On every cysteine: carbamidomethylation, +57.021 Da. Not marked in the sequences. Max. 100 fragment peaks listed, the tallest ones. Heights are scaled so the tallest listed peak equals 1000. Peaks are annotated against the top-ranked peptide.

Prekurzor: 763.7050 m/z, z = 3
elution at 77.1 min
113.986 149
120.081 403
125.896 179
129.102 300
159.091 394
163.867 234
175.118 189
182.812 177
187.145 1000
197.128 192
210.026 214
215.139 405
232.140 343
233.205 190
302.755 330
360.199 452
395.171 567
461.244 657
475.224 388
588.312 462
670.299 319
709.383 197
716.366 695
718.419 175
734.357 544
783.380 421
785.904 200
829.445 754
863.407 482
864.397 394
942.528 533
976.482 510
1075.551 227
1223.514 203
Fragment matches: 187.15 -> internal-IT-CO | 461.24 -> y4 | 395.17 -> b3 | 734.36 -> y6 | 976.48 -> y8 | 863.41 -> y7 | 360.20 -> y3 | 783.38 -> b6 | 215.14 -> internal-IT | 120.08 -> imm(F) | 159.09 -> imm(W) | 232.14 -> y2 | 670.30 -> b5 | 1075.55 -> y9 | 197.13 -> internal-IT-H2O | 175.12 -> y1
Peptide: (-17.03)-QPWFQLSNTEVIECITQGR
Est. probability: 0.99
Chemical formula: C101H153N27O32S
Theoretical neutral mass: 2288.0896 Da
Mass error: +1.6 ppm
Explained intensity: 55%
Backbone bonds with an ion: 11 of 18
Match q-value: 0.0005
Neutral mass: 2288.093 Da
Residues whose order the peaks leave open: Q1-W3, F4-Q5, S7-E10, C14-I15

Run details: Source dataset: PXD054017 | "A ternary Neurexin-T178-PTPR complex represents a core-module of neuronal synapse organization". The study's record names Mus musculus and Rattus norvegicus. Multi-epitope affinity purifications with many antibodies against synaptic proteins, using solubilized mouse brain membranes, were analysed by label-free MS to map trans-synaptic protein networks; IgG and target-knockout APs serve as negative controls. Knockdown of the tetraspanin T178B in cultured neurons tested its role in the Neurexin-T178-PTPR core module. Cleaved with trypsin.